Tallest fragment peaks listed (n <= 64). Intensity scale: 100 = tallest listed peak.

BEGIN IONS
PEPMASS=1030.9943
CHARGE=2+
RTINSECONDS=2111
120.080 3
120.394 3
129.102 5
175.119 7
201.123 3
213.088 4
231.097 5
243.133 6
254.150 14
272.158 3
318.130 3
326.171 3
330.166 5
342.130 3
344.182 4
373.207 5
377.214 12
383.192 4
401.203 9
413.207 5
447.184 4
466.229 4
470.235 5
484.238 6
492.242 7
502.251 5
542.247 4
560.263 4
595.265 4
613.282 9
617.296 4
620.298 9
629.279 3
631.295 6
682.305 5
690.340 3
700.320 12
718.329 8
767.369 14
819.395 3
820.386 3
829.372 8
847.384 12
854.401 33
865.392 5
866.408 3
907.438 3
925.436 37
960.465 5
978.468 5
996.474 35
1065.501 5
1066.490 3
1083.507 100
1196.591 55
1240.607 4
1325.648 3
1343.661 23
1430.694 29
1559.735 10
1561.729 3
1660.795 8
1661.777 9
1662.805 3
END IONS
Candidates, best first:
  ASLETESFISAASFQDTTR (99%)
PTMs: none; Calculated mass: 2059.9698 Da; Precursor mass error: +2.0 ppm; Explained intensity: 85%; Backbone bonds with an ion: 15 of 18; Protein: DNA-directed RNA polymerase subunit beta' (rpoC, B2UQY1); Position in protein: 1303-1321; Residues whose order the peaks leave open: A1-L3
Annotation:
120.080: Imm-F
175.119: y1
201.123: internal SL
213.088: internal ET-H2O
231.097: internal ET
243.133: internal LE
254.150: b3-H2O
272.158: b3
318.130: internal TES
326.171: internal LET-H2O
330.166: internal SLE
344.182: internal LET
373.207: a4
377.214: y3
383.192: b4-H2O
401.203: b4
484.238: b5-H2O
492.242: y4
502.251: b5
613.282: b6-H2O
620.298: y5
631.295: b6
700.320: b7-H2O
718.329: b7
767.369: y6
847.384: b8-H2O
854.401: y7
865.392: b8
925.436: y8
960.465: b9-H2O
978.468: b9
996.474: y9
1065.501: b10
1066.490: y10-NH3
1083.507: y10
1196.591: y11
1325.648: y12-H2O
1343.661: y12
1430.694: y13
1559.735: y14
1660.795: y15

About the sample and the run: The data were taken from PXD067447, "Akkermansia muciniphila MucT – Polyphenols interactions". The sample originates from Akkermansia muciniphila ATCC BAA-835. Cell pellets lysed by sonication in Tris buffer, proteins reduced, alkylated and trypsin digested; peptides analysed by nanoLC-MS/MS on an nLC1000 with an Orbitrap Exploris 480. Recorded for this sample: strain: MucT (ATCC BAA-835); material: cells; medium: basal medium; treatment: vehicle control; time: 12 h. For digestion, trypsin was used. Fragment spectra were generated by HCD and measured on Orbitrap Exploris 480.